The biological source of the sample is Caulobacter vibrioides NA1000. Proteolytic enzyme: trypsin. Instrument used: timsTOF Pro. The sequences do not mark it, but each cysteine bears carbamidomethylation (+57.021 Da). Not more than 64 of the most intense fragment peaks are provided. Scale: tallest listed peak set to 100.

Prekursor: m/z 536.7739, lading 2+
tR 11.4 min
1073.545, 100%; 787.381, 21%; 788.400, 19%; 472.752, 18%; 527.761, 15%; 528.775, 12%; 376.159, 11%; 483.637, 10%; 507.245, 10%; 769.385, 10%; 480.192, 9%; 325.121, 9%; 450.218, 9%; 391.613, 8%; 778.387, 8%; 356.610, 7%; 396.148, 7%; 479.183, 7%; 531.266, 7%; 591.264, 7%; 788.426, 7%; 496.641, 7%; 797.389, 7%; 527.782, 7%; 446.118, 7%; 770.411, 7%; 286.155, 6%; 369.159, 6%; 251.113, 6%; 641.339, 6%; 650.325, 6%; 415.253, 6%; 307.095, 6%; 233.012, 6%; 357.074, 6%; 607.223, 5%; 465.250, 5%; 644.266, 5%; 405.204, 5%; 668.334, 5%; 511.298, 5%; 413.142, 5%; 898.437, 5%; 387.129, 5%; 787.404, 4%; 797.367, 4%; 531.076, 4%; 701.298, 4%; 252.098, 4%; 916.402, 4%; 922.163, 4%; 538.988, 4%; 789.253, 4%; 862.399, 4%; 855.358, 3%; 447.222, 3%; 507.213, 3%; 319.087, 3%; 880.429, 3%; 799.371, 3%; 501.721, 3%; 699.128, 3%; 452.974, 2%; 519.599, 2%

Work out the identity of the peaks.
mz,ion
787.404,y_7+
286.155,b_2+
797.389,b_7+
898.437,b_8+
769.385,y_7-H2O+
465.250,b_4-NH3+
880.429,b_8-H2O+

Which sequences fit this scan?
ERPVGEETR [firm, 99%]

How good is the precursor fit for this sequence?
The theoretical m/z is 536.7727, which gives an error of +2.2 ppm.